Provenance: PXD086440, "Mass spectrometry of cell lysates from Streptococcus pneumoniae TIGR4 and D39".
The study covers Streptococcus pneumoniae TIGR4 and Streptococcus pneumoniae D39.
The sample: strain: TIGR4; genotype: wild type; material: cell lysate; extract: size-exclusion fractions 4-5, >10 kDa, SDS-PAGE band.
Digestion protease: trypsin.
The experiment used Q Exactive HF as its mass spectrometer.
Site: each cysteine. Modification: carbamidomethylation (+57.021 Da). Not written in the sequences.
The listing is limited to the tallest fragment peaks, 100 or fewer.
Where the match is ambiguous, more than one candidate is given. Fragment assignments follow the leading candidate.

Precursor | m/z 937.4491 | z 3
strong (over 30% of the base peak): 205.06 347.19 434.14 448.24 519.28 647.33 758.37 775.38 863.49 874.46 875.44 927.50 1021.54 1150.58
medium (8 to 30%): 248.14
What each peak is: 448.24 -> y4; 519.28 -> y5; 647.33 -> y6; 775.38 -> y7; 874.46 -> y8; 1021.54 -> y9; 1150.58 -> y10; 205.06 -> b2; 927.50 -> b9; 758.37 -> y7-17
Ranking:
1. GM(ox)GIDKPIVGGDGFNGEEFVQQATAEK - 90%
Modifications: oxidation on M2
Formula: C121H188N32O43S
Calculated mass: 2809.3229 Da
Error: +0.9 ppm
Matched intensity: 75%
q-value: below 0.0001
Source protein: Branched-chain amino acid ABC transporter, amino acid-binding protein (livJ, A0A0H2ZLW7)
Position in protein: 251-277
Species: Streptococcus pneumoniae